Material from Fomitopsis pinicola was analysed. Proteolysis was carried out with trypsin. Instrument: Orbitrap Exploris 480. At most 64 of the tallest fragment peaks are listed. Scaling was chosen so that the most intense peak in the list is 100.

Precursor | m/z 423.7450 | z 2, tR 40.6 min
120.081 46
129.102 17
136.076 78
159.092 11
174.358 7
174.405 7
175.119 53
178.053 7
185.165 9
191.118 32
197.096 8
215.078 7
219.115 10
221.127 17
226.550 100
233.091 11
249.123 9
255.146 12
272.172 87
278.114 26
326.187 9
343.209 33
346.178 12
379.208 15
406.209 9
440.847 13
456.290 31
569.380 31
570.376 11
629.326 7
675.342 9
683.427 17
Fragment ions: 175.12 (y1 +R), 272.17 (y2 +P), 343.21 (y3 +A), 456.29 (y4 +L), 569.38 (y5 +L), 683.43 (y6 +N), 278.11 (b2 +YN), 255.15 (y2-NH3), 136.08 (Imm-Y)
Peptide: YNLLAPR, firm
PTMs: none | Chemical formula: C39H63N11O10 | Monoisotopic mass: 845.4759 Da | Error: -0.6 ppm | Bond coverage: 6 of 6 | Residues whose order the peaks leave open: none